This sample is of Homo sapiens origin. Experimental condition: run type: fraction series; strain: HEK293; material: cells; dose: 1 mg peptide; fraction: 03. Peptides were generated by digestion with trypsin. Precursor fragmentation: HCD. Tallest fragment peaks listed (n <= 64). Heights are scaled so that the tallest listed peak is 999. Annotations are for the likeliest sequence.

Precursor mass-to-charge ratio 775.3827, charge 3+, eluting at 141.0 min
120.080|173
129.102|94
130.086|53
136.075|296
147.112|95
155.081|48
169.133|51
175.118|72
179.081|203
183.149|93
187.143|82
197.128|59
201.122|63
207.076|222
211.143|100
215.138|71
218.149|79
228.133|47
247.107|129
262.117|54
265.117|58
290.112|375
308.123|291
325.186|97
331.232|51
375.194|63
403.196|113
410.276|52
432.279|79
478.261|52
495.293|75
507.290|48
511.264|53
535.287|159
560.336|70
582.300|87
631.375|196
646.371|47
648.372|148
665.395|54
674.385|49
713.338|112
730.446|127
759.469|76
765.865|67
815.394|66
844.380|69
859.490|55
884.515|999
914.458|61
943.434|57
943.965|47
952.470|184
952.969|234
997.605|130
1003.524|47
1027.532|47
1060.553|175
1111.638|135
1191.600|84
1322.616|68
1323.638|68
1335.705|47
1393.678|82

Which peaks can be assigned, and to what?
147.112 (y1 +K), 218.149 (y2 +A), 331.232 (y3 +L), 432.279 (y4 +T), 560.336 (y5 +Q), 631.375 (y6 +A), 730.446 (y7 +V), 859.490 (y8 +E), 1060.553 (y11 +GGS), 1191.600 (y12 +M), 1393.678 (y14 +AM), 765.865 (y15^2 +H), 952.470 (y18^2 +PLY), 207.076 (b1 +(carb)-Y), 308.123 (b2 +T), 129.102 (y1-H2O), 130.086 (y1-NH3), 201.122 (y2-NH3), 943.965 (y18-NH3^2), 290.112 (b2-H2O), 403.196 (b3-H2O), 179.081 (a1), 183.149 (LP-CO internal), 187.143 (TL-CO internal), 197.128 (TL-H2O internal), 211.143 (LP internal), 215.138 (TL internal), 511.264 (PLYH internal), 582.300 (PLYHA internal), 713.338 (PLYHAM internal), 136.075 (imm(Y)), 952.969 (y18^2 M+1)

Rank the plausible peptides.
(carb)-YTLPLYHAMMGGSEVAQTLAK (firm)

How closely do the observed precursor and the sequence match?
The theoretical value, m/z 775.3853, yields a relative error of -3.4 ppm.